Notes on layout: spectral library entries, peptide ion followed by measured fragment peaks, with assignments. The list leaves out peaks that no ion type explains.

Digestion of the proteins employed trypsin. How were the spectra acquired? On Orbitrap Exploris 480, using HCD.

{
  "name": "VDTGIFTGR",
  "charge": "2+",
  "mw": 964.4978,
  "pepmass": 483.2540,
  "peaks": [[112.086, 59, "imm(R-17)"], [120.080, 1000, "imm(F)"], [158.091, 103, "y1-17"], [175.118, 414, "y1"], [187.107, 366, "a2"], [215.102, 289, "b2"], [232.139, 67, "y2"], [254.148, 127, "internal TGI-18"], [272.160, 70, "internal TGI"], [316.158, 65, "y3-17"], [333.186, 165, "y3"], [424.715, 61, "y8-18^2"], [463.224, 77, "y4-17"], [480.253, 561, "y4"], [593.339, 138, "y5"], [650.359, 341, "y6"], [751.401, 652, "y7"], [848.424, 116, "y8-18"], [866.430, 378, "y8"]]
}
Estimated confidence: 99%